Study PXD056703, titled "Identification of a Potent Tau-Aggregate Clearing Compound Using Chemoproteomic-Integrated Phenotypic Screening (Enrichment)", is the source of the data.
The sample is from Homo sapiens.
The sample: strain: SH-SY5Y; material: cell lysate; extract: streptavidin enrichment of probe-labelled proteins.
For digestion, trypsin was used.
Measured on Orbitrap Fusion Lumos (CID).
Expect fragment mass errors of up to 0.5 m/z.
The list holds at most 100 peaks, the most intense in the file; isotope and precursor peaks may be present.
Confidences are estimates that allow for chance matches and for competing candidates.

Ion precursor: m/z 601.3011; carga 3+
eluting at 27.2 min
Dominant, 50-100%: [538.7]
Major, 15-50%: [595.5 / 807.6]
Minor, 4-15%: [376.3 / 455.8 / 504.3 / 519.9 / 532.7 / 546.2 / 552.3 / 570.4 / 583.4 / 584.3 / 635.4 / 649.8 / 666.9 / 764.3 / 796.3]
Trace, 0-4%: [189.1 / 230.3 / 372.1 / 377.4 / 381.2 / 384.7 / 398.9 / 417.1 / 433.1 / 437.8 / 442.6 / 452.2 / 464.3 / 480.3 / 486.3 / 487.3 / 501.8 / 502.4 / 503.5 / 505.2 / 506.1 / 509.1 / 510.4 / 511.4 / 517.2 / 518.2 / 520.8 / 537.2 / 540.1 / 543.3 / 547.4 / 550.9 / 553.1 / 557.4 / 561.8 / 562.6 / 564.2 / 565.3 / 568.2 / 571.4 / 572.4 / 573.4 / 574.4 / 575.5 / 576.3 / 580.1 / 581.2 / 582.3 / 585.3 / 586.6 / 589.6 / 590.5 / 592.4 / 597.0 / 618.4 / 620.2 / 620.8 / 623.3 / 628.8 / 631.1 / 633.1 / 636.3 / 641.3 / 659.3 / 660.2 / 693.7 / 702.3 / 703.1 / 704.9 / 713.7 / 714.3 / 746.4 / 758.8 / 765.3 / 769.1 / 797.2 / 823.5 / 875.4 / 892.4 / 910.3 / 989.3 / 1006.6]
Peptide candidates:
1) RMEELHNQEMQK[+229.1629] (99%)
Elemental formula: C71[13C]4H125N22[15N]O24S2 | Monoisotopic mass: 1800.8814 Da | Share of listed intensity explained: 30% | Backbone bonds with an ion: 8 of 11 | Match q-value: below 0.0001 | Protein match: Splicing factor, proline- and glutamine-rich (SFPQ, P23246) | Position in protein: 548-559 | Species: Homo sapiens | Observed mass: 1800.881 Da | Order not fixed by the main ion series: R1-E4
Labelled peaks:
* 376.3 = y1
* 377.4 = y1 13C
* 398.9 = b6²⁺
* 455.8 = b7²⁺
* 504.3 = y2
* 505.2 = y2 13C
* 519.9 = b8²⁺
* 546.2 = b4
* 572.4 = y7²⁺
* 584.3 = b9²⁺
* 595.5 = parent-H2O³⁺
* 628.8 = y8²⁺
* 635.4 = y3
* 636.3 = y3 13C
* 649.8 = b10²⁺
* 659.3 = b5
* 660.2 = b5 13C
* 764.3 = y4
* 765.3 = y4 13C
* 796.3 = b6
* 797.2 = b6 13C